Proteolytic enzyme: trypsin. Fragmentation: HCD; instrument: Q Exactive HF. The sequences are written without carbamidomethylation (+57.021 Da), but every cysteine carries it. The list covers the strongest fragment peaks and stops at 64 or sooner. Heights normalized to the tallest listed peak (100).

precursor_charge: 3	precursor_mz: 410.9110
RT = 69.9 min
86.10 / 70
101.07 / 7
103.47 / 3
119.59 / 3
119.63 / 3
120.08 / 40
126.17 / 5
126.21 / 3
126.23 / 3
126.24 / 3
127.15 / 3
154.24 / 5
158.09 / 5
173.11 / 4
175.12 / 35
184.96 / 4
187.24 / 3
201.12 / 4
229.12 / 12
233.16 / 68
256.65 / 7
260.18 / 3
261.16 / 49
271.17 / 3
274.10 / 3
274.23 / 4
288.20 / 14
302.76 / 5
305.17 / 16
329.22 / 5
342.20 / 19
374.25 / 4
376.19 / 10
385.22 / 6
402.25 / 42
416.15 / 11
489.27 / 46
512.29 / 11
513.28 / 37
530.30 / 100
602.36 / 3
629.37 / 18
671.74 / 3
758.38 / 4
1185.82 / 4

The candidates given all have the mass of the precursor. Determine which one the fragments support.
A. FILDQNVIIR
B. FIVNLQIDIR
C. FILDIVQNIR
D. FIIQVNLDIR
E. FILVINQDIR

C fits best. Matched b and y ions per candidate: 5 for A, 3 for B, 9 for C, 4 for D and 4 for E.

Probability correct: 99%
Matched peaks:
86.10  imm(L/I)
101.07  imm(Q)
120.08  imm(F)
158.09  y1-NH3
175.12  y1
201.12  int LD-CO
229.12  int LD
233.16  a2
261.16  b2
271.17  y2-NH3
288.20  y2
342.20  int ILD
374.25  b3
385.22  y3-NH3
402.25  y3
489.27  b4
512.29  y4-H2O
513.28  y4-NH3
530.30  y4
602.36  b5
629.37  y5